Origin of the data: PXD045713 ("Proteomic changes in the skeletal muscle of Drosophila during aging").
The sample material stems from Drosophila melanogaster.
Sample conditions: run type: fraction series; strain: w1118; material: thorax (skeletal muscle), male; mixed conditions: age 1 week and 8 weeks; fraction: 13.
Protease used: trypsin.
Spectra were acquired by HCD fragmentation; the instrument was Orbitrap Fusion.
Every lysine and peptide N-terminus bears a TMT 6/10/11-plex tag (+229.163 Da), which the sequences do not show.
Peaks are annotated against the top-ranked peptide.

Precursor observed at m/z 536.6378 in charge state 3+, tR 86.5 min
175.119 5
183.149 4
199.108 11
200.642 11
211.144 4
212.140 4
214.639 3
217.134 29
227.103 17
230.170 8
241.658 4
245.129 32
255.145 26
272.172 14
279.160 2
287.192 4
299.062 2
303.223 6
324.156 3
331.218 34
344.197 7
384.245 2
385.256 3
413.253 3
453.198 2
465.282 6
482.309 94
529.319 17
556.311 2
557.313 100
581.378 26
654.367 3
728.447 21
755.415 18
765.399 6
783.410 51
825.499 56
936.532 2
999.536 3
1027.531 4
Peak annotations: y1 +R = 175.119 | y2 +P = 272.172 | y3 +L = 385.256 | y4 +P = 482.309 | y4++ = 241.658 | y5 +V = 581.378 | y6 +F = 728.447 | y7 +P = 825.499 | y7++ = 413.253 | b1 +T = 331.218 | b3 +PE = 557.313 | b4 +P = 654.367 | b5 +E = 783.410 | b7 +PF = 1027.531 | y2-NH3 = 255.145 | y4-NH3 = 465.282 | y8-H2O = 936.532 | b5-H2O = 765.399 | a1 = 303.223 | a3 = 529.319 | a5 = 755.415 | a7 = 999.536 | internal PL-CO = 183.149 | internal PE-CO = 199.108 | internal PL = 211.144 | internal PF-CO = 217.134 | internal PE = 227.103 | internal PF = 245.129 | internal PEP = 324.156 | internal PFV = 344.197 | internal PEPE = 453.198 | whole tag = 230.170
Possible peptides:
1. TPEPEPFVPLPR (firm, 99%)
Calculated mass: 1606.8922 Da; Precursor error: -0.4 ppm; From protein: Z band alternatively spliced PDZ-motif protein 67, isoform G (Zasp67, Q9VT49); Species: Drosophila melanogaster; Observed mass: 1606.892 Da